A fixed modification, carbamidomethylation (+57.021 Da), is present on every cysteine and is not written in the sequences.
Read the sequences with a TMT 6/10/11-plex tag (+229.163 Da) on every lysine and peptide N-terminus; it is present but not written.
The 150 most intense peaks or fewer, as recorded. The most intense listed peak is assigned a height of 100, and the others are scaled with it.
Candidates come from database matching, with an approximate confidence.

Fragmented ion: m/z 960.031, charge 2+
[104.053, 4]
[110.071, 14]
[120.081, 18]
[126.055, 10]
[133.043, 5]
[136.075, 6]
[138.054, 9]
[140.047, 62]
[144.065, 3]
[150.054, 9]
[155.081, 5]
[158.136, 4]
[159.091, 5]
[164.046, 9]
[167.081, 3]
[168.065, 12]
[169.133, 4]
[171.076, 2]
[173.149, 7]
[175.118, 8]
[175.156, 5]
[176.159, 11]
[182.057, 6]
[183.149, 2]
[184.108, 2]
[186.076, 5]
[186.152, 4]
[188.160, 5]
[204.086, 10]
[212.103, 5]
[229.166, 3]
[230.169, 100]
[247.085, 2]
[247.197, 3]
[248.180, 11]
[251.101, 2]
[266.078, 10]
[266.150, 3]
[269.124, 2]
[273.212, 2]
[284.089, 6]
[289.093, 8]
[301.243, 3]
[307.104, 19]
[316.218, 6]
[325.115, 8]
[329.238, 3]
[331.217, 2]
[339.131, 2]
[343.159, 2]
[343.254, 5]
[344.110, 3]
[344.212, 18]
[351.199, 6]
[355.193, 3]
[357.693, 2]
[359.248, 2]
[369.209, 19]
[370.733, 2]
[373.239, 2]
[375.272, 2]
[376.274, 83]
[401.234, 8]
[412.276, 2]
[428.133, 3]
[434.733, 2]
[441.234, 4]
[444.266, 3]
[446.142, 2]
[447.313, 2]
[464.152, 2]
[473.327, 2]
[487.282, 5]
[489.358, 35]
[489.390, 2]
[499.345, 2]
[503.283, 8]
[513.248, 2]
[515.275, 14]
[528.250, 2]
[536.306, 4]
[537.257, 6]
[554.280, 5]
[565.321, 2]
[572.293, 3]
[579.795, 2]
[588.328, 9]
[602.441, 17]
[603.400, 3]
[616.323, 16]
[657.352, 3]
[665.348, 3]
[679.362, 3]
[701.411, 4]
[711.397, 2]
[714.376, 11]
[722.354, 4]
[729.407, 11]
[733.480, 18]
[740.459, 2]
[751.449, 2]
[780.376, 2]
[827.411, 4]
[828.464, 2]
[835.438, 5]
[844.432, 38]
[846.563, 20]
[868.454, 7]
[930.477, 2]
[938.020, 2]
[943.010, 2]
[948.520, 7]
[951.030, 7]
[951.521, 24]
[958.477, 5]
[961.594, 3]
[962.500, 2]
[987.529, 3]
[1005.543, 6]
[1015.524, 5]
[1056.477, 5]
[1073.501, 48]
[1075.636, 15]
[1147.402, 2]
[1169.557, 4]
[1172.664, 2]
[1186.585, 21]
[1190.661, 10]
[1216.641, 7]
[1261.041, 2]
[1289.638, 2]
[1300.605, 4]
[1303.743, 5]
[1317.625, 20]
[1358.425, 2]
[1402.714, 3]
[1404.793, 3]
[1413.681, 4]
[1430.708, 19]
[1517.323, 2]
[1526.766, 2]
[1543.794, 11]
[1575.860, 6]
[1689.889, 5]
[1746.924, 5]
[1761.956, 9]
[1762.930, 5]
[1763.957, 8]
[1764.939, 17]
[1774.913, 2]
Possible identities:
#1 NGNTLDNDIMLIK [0.90]
Chemical formula: C77[13C]8H145N19[15N]2O26S
Monoisotopic mass: 1918.0599 Da
Matched intensity: 52%
Bond coverage: 11 of 12
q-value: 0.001
From protein: Trypsin (P00761)
Location: 85-97
Protein's organism: Sus scrofa
Residues whose order the peaks leave open: N7-D8
Explained peaks: 104.053 -> immonium M; 230.169 -> tag ion; 316.218 -> a1; 343.159 -> internal LDN; 344.212 -> b1; 359.248 -> y1-NH3; 373.239 -> a2; 376.274 -> y1; 401.234 -> b2; 487.282 -> a3; 489.358 -> y2; 515.275 -> b3; 588.328 -> a4; 602.441 -> y3; 616.323 -> b4; 701.411 -> a5; 711.397 -> b5-H2O; 729.407 -> b5; 733.480 -> y4; 827.411 -> b6-NH3; 844.432 -> b6; 846.563 -> y5; 951.030 -> prec-H2O 2+; 951.521 -> prec-NH3 2+; 1056.477 -> b8-NH3; 1073.501 -> b8; 1075.636 -> y7; 1169.557 -> b9-NH3; 1186.585 -> b9; 1190.661 -> y8; 1289.638 -> a10; 1300.605 -> b10-NH3; 1303.743 -> y9; 1317.625 -> b10; 1402.714 -> a11; 1404.793 -> y10; 1413.681 -> b11-NH3; 1430.708 -> b11; 1526.766 -> b12-NH3; 1543.794 -> b12; 1575.860 -> y12

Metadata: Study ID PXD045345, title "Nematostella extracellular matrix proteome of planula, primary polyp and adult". organism=Nematostella vectensis. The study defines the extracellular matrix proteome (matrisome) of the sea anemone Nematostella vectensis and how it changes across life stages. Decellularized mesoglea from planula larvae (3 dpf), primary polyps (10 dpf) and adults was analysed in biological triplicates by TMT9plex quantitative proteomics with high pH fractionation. The sample: material: decellularized mesoglea (extracellular matrix). Peptides were produced with trypsin as the protease. The mass spectrometer used for acquisition was Q Exactive.